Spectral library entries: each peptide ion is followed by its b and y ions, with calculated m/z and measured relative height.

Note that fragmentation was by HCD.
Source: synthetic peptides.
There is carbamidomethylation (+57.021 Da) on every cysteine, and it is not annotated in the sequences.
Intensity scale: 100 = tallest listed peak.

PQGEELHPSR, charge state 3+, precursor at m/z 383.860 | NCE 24
175.119	7.75 "y1"
180.106	4.75 "y3++"
226.119	16.38 "b2"
248.635	13.10 "y4++"
262.151	3.78 "y2"
305.177	11.24 "y5++"
359.204	100.00 "y3"
369.698	3.12 "y6++"
396.188	15.25 "b7++"
412.183	5.72 "b4"
434.220	2.06 "y7++"
462.730	46.95 "y8++"
496.263	21.90 "y4"
526.760	15.16 "y9++"
541.225	13.33 "b5"
609.347	5.17 "y5"
654.309	13.04 "b6"
738.389	4.51 "y6"

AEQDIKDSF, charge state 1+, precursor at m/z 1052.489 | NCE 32
166.086	1.59 "y1"
201.087	21.35 "b2"
253.118	1.21 "y2"
329.146	18.41 "b3"
368.145	1.72 "y3"
444.173	100.00 "b4"
496.240	67.87 "y4"
557.257	14.23 "b5"
609.324	15.55 "y5"
724.351	6.22 "y6"
800.378	25.22 "b7"
852.410	3.61 "y7"
887.411	9.61 "b8"

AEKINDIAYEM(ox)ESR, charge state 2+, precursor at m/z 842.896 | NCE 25
175.119	7.18 "y1"
201.087	7.35 "b2"
262.151	16.96 "y2"
329.182	30.05 "b3"
391.194	4.18 "y3"
442.266	73.44 "b4"
538.229	13.95 "y4"
556.309	18.91 "b5"
667.272	21.41 "y5"
671.336	48.27 "b6"
742.856	92.58 "y12++"
784.420	35.57 "b7"
807.377	10.33 "y13++"
830.335	46.70 "y6"
855.457	21.30 "b8"
901.372	100.00 "y7"
1014.456	49.71 "y8"
1018.520	11.83 "b9"
1129.483	31.67 "y9"
1147.563	7.50 "b10"
1243.526	95.36 "y10"
1294.598	1.77 "b11"
1356.610	55.66 "y11"
1423.641	6.15 "b12"
1484.705	4.90 "y12"
1510.673	1.82 "b13"

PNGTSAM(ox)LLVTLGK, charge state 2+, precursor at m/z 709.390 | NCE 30
147.113	86.96 "y1"
204.134	100.00 "y2"
212.103	67.87 "b2"
269.124	11.59 "b3"
317.218	32.98 "y3"
370.172	8.92 "b4"
418.266	71.97 "y4"
517.334	27.47 "y5"
630.419	28.22 "y6"
743.503	24.01 "y7"
890.538	10.06 "y8"
961.575	15.97 "y9"
1000.513	11.55 "b10"
1048.607	41.63 "y10"
1149.655	12.59 "y11"
1206.676	32.62 "y12"

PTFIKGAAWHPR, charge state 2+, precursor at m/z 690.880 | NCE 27
175.119	6.15 "y1"
199.108	5.78 "b2"
272.172	27.05 "y2"
346.176	40.92 "b3"
409.231	11.55 "y3"
459.260	27.61 "b4"
461.754	9.11 "y8++"
587.355	16.83 "b5"
591.830	27.44 "y10++"
595.310	11.85 "y4"
642.354	19.53 "y11++"
666.347	16.48 "y5"
715.414	5.33 "b7"
737.384	3.92 "y6"
794.406	100.00 "y7"
922.501	57.08 "y8"
972.530	4.32 "b9"
1035.585	12.41 "y9"
1109.589	12.45 "b10"

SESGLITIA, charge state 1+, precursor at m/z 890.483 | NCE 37
203.139	23.13 "y2"
217.082	100.00 "b2"
304.114	36.40 "b3"
304.187	3.48 "y3"
361.135	79.35 "b4"
474.219	76.76 "b5"
587.304	6.77 "b6"
688.351	4.11 "b7"

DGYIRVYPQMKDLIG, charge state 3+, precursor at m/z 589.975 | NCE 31
173.056	7.68 "b2"
189.123	24.38 "y2"
336.119	10.51 "b3"
451.244	19.04 "y8++"
545.329	7.95 "y5"
605.304	13.22 "b5"
676.370	28.64 "y6"
704.373	35.06 "b6"
716.903	10.88 "y12++"
733.858	100.00 "b12++"
790.401	77.59 "b13++"
867.436	73.93 "b7"
901.481	18.96 "y8"
1092.547	12.99 "b9"
1223.588	7.84 "b10"

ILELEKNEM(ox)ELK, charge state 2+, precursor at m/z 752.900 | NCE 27
147.113	30.69 "y1"
227.175	78.22 "b2"
260.197	41.31 "y2"
356.218	74.22 "b3"
389.239	7.03 "y3"
454.231	2.56 "y7++"
469.302	14.75 "b4"
485.266	15.37 "b8++"
518.753	5.72 "y8++"
536.275	12.50 "y4"
558.784	3.31 "b9++"
575.295	36.16 "y9++"
598.345	16.13 "b5"
623.305	15.70 "b10++"
639.816	100.00 "y10++"
665.317	8.47 "y5"
679.847	1.70 "b11++"
696.358	72.80 "y11++"
726.440	3.76 "b6"
779.360	37.60 "y6"
840.483	3.97 "b7"
907.455	41.06 "y7"
969.525	9.42 "b8"
1036.498	39.40 "y8"
1116.561	4.79 "b9"
1149.582	27.91 "y9"
1245.603	18.79 "b10"
1278.625	34.57 "y10"
1358.687	9.73 "b11"
1391.709	2.17 "y11"

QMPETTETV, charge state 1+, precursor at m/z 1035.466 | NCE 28
219.134	3.22 "y2"
260.106	10.14 "b2"
486.202	4.67 "b4"
550.272	4.25 "y5"
688.297	4.18 "b6"
776.367	100.00 "y7"
817.340	7.64 "b7"
918.387	6.43 "b8"

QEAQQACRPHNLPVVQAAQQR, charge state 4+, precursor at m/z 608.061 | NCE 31
175.119	11.37 "y1"
251.640	2.91 "y4++"
258.108	6.37 "b2"
303.178	10.59 "y2"
329.146	5.62 "b3"
400.722	5.37 "y7++"
431.236	22.31 "y3"
440.867	8.44 "b11+++"
457.204	3.38 "b4"
478.562	12.29 "b12+++"
498.783	15.97 "y9++"
502.273	61.13 "y4"
510.913	5.16 "b13+++"
543.935	6.52 "b14+++"
573.310	100.00 "y5"
576.958	4.34 "b15+++"
603.775	6.29 "b10++"
619.644	3.74 "b16+++"
660.797	20.83 "b11++"
701.369	81.25 "y6"
717.339	50.00 "b12++"
765.865	7.95 "b13++"
800.437	29.25 "y7"
815.399	44.56 "b14++"
864.934	23.75 "b15++"
899.506	4.47 "y8"
928.963	4.16 "b16++"
972.432	5.29 "b8"
996.559	15.77 "y9"

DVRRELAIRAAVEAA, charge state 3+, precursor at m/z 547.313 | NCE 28
161.092	100.00 "y2"
264.156	11.26 "b4++"
328.677	49.14 "b5++"
371.204	11.85 "b3"
385.219	15.38 "b6++"
420.738	12.05 "b7++"
527.305	43.02 "b4"
656.347	8.64 "b5"
687.378	14.69 "y7"
740.423	40.92 "b13++"
775.942	26.56 "b14++"
984.584	15.59 "y10"